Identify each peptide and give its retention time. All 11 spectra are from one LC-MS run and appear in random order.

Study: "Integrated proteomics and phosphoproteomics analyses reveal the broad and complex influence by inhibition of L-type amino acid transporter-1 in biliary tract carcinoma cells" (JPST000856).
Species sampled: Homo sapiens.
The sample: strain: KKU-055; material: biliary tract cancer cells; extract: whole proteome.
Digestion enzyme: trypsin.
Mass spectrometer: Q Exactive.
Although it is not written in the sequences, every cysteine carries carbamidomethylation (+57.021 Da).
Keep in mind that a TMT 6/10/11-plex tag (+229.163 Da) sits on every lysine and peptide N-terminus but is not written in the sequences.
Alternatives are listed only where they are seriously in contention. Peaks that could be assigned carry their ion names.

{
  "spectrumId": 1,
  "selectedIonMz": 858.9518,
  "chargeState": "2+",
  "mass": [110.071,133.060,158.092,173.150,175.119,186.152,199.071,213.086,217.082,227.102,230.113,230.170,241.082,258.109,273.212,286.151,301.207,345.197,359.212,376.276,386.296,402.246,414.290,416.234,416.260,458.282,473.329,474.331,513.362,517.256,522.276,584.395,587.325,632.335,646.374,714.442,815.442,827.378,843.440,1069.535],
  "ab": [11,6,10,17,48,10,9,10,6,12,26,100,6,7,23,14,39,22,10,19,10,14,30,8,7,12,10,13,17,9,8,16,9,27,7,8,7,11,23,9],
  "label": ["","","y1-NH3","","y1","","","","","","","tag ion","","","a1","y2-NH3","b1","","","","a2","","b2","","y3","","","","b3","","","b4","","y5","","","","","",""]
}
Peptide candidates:
- ALVAEQEDSEIQR - 99%
RT (min): 76.5

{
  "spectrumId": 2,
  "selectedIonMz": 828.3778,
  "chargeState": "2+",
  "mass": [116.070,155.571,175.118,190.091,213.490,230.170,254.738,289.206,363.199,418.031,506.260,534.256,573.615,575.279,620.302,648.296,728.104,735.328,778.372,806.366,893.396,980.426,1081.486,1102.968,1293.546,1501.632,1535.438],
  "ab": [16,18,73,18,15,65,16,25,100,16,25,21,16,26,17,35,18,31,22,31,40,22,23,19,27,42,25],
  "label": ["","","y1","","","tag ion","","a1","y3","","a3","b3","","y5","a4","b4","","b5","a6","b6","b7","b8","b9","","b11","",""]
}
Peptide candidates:
- SGCNSASSTPDSTR - 99%
RT (min): 34.3

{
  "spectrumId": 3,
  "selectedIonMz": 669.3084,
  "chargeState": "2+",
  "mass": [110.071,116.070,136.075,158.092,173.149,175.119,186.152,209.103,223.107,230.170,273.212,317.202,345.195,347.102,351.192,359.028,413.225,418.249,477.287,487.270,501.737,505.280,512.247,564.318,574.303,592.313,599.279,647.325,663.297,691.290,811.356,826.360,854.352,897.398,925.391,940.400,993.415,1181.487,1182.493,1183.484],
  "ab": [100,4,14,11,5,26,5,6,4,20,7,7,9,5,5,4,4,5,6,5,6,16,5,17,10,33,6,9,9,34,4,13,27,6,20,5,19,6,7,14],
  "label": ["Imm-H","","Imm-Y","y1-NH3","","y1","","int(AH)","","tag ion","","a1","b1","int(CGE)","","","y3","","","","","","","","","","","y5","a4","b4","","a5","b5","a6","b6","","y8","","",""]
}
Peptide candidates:
- DCGEYAHTR - 99%
Likely co-fragmented peptide: STSSHGTDEM[+15.9949]ESSSYR, 3+, precursor 669.29. Ions: 418.25: b2, 505.28: b3, 512.25: y4, 592.31: b4, 599.28: y5
RT (min): 37.2

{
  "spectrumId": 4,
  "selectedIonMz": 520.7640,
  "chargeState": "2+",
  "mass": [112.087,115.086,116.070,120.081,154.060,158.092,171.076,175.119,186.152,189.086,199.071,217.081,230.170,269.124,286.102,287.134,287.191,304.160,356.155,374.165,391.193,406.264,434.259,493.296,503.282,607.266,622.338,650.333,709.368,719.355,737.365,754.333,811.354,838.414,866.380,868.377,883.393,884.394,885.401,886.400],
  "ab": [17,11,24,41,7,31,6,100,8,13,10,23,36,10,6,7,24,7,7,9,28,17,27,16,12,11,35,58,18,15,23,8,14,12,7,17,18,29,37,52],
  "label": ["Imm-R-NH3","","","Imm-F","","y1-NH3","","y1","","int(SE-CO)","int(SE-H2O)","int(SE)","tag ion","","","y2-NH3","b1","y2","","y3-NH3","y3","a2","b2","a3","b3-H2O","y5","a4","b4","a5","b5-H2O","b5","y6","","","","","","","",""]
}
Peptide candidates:
- GFSESER - 99%
RT (min): 47.4

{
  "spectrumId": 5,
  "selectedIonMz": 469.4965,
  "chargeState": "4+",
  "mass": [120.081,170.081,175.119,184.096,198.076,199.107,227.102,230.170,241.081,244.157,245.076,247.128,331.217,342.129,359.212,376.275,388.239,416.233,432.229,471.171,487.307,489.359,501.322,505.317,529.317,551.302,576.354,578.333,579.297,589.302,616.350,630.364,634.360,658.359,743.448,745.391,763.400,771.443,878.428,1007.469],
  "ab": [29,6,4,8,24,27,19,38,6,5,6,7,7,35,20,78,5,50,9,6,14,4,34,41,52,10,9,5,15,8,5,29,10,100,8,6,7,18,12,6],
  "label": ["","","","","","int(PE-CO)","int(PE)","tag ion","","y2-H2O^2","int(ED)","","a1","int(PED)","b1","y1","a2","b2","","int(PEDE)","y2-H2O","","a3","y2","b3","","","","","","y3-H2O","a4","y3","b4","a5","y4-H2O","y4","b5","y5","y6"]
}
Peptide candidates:
- EGLELPEDEEEK - 99%
RT (min): 93.6

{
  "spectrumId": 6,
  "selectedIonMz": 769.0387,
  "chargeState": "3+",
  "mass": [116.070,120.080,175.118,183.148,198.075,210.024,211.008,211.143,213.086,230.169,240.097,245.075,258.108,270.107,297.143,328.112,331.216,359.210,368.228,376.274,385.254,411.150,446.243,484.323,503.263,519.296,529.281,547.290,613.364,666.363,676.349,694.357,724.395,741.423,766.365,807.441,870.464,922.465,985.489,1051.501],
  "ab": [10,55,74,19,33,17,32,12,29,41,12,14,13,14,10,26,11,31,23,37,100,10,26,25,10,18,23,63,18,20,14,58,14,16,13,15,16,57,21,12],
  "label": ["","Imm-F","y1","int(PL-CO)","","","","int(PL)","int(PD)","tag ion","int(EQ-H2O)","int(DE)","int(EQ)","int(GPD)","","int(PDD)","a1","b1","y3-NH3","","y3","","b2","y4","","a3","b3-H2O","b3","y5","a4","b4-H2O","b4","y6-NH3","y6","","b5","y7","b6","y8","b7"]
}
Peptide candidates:
- ESTFLDEGPDDEQEVPLR - 99%
RT (min): 106.6

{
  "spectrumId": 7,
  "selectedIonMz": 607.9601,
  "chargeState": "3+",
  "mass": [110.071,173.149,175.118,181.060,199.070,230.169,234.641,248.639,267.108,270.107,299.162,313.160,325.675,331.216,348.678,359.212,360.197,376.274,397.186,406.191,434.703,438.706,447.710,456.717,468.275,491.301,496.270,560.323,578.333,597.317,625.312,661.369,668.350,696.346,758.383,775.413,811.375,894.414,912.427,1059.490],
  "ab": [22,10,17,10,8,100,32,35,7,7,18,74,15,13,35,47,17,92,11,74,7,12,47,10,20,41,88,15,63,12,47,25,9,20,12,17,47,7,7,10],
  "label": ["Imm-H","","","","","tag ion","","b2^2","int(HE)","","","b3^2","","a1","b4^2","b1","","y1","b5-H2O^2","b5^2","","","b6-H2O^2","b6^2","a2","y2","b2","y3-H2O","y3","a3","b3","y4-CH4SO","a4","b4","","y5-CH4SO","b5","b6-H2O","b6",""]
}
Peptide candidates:
- EHEADTANM[+15.9949]SDK - 99%
RT (min): 40.0

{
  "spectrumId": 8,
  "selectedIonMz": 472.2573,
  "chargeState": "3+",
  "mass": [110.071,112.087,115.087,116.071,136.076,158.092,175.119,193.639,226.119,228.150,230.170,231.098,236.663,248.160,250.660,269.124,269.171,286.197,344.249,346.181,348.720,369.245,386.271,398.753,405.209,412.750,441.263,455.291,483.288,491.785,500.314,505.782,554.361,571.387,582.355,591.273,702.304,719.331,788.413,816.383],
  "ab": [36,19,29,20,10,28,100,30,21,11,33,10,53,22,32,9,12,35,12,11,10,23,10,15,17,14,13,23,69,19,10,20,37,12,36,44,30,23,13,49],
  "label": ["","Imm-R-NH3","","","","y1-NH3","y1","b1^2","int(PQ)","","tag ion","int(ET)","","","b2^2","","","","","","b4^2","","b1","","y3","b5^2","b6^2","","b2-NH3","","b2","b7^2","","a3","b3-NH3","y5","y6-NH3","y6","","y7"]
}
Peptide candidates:
- RNVPQGETER - 99%
RT (min): 35.2

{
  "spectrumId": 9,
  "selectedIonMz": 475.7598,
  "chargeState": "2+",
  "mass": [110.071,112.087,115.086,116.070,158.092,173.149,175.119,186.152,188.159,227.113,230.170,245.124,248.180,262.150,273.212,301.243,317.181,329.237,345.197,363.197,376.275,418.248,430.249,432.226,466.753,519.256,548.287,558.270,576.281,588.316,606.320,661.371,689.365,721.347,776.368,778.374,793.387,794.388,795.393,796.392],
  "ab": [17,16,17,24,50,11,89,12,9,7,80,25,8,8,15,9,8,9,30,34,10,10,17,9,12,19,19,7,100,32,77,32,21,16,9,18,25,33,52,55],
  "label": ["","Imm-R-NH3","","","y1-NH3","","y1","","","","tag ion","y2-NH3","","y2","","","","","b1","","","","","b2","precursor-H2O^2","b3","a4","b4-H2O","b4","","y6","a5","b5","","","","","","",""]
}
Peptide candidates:
- DSSGISR - 99%
RT (min): 35.5

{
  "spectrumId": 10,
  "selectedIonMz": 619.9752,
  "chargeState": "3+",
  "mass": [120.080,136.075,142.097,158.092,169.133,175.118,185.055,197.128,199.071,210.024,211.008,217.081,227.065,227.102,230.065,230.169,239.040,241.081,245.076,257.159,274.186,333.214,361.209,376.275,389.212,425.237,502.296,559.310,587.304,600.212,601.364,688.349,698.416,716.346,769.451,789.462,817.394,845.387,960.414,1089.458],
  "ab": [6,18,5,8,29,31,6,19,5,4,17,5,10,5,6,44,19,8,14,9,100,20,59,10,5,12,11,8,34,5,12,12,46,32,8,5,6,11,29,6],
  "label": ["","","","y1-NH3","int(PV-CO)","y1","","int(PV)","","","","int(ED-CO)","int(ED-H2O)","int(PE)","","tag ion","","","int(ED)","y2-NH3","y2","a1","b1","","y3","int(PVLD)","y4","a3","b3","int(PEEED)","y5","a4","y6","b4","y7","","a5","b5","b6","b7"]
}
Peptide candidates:
- MPEEEDEAPVLDVR - 99%
RT (min): 100.1

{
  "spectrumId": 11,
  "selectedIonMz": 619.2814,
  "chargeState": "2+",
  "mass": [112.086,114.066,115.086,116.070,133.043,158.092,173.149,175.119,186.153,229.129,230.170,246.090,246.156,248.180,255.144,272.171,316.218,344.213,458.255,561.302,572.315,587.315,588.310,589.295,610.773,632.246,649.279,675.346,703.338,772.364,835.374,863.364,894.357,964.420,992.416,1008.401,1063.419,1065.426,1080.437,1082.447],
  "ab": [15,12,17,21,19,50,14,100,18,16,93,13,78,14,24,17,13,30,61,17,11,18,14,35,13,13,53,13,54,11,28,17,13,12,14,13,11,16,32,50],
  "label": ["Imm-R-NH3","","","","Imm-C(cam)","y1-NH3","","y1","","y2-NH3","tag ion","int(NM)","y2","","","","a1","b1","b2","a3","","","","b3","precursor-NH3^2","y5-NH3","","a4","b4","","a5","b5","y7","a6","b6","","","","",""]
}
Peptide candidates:
- NNMNCEAR - 99%
RT (min): 36.0